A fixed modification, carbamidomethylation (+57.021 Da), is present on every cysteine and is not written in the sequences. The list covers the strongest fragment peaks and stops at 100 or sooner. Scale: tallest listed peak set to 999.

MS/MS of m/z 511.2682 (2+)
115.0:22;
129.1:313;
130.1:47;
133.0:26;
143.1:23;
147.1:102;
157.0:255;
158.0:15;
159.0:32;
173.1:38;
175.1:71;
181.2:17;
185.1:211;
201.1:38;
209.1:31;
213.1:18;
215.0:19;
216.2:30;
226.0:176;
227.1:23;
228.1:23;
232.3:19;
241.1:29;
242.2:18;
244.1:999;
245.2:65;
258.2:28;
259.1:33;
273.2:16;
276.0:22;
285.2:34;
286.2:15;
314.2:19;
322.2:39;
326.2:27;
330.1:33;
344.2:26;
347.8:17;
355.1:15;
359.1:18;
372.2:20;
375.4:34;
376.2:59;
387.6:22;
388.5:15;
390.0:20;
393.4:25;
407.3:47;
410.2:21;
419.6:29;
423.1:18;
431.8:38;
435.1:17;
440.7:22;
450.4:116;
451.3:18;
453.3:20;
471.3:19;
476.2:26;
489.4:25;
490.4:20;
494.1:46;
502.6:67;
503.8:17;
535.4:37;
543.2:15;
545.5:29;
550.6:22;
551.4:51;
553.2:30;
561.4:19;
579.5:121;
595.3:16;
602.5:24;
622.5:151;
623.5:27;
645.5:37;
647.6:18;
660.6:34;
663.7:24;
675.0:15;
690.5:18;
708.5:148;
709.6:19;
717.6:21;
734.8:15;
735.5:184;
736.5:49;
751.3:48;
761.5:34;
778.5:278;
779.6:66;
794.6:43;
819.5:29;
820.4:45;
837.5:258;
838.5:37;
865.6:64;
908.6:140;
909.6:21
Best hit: RSTHPNPGR, probability 0.40
Ions assigned: a_1 129.1; y_1 175.1; a_2 216.2; b_2-H2O 226.0; b_2 244.1; b_5 579.5; y_7 778.5; y_7 13C 779.6; y_8 865.6

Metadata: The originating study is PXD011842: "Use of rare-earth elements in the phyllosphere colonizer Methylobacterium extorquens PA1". Origin (species): Methylorubrum extorquens PA1. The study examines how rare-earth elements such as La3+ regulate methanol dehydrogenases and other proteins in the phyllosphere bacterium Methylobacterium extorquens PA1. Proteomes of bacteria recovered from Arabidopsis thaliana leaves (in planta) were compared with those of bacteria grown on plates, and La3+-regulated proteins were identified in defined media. Recorded for this sample: strain: PA1; material: bacterial cells. Proteins were cut into peptides with trypsin. Instrument = Orbitrap Fusion; fragmentation = HCD. The fragment scans are low resolution (about ±0.5 m/z).